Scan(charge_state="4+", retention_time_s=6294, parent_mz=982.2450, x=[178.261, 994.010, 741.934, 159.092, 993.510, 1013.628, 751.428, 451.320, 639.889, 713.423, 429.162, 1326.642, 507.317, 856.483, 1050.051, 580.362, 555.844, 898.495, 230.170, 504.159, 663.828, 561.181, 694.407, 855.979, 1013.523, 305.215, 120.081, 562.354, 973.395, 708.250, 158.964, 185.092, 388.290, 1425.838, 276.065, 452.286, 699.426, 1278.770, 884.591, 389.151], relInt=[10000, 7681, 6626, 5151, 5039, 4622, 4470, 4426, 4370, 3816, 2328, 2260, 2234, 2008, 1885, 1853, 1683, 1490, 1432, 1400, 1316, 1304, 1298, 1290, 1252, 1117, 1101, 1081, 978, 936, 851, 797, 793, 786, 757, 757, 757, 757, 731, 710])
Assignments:
451.320  y1 +K(tmtpro)
580.362  y2 +E
694.407  y3 +N
751.428  y4 +G
898.495  y5 +F
1013.523  y6 +D
1326.642  y9 +PSE
663.828  y9++
452.286  b1 +(tmtpro)-F
884.591  b2 +K(tmtpro)
1013.628  b3 +E
507.317  b3++
555.844  b4++ +P
1278.770  b6 +PA
639.889  b6++
1425.838  b7 +F
713.423  b7++
741.934  b8++ +G
855.979  b10++ +PM
993.510  b12++ +C(cam)D
1050.051  b13++ +L
562.354  y2-H2O
185.092  int. PS
276.065  int. C(cam)D
389.151  int. C(cam)DL
429.162  int. DPSE
504.159  int. PMC(cam)D
120.081  immonium F
159.092  immonium W
305.215  whole tag
856.483  b10++ iso1
994.010  b12++ iso1
Leading candidate: (tmtpro)-FK(tmtpro)EPPAFGPMC(cam)DLLWSDPSEDFGNEK(tmtpro) 99%
Calculated mass: 3924.9524 Da | Precursor error: -0.4 ppm | Explained intensity: 82% | Bond coverage: 17 of 25 | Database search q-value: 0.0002 | Taxon: Mus musculus | Measured neutral mass: 3924.951 Da

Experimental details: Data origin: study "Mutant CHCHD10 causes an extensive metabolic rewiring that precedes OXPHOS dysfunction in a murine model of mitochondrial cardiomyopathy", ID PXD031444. The sample analysed here came from Mus musculus. Conditions of this sample: material: heart. Protein cleavage by trypsin. Mass spectrometer: Orbitrap Fusion Lumos. Fragmentation method: HCD.